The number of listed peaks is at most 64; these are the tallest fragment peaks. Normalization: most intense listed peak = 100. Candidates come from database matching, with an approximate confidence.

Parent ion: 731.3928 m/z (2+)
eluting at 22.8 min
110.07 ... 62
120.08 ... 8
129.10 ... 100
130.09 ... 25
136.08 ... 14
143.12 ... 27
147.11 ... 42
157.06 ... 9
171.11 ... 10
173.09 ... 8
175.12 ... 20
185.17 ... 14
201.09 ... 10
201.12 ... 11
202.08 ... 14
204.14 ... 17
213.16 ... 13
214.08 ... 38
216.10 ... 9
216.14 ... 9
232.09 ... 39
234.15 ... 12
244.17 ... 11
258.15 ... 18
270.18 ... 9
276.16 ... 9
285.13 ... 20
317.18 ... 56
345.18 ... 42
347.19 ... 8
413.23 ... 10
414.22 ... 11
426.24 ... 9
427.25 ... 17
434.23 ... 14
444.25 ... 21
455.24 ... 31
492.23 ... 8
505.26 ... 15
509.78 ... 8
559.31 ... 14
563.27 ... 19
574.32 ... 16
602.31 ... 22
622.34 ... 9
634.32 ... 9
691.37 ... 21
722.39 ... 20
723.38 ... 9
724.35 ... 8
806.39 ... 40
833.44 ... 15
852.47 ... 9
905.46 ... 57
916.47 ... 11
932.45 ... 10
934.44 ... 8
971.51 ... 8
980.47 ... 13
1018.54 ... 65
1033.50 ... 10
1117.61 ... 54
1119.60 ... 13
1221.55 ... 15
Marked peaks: 129.10 = y1-H2O, 1018.54 = y9, 905.46 = y8, 317.18 = a4, 1117.61 = y10, 147.11 = y1, 345.18 = b4, 806.39 = y7, 232.09 = b3, 214.08 = b3-H2O, 143.12 = int(GI-CO), 130.09 = y1-NH3, 691.37 = y6, 444.25 = b5, 722.39 = parent-H2O²⁺, 563.27 = y5, 258.15 = y2-H2O, 185.17 = int(IV-CO), 559.31 = y10²⁺, 213.16 = int(IV), 201.09 = int(EA), 171.11 = int(GI), 216.14 = int(KS), 276.16 = y2, 426.24 = b5-H2O, 157.06 = b2-H2O, 270.18 = int(GIV), 173.09 = int(EA-CO), 509.78 = y9²⁺
Proposed peptide: SSGIVLVDKSEAEK
Probability correct: 0.99
Mass error: -0.8 ppm
Intensity explained: 62%
Cleavages seen: 9 of 13
Termini: one end was not made by the enzyme
Order taken from the database: S1-G3, S10-A12

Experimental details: The digesting enzyme was trypsin. Method used for fragmentation: HCD.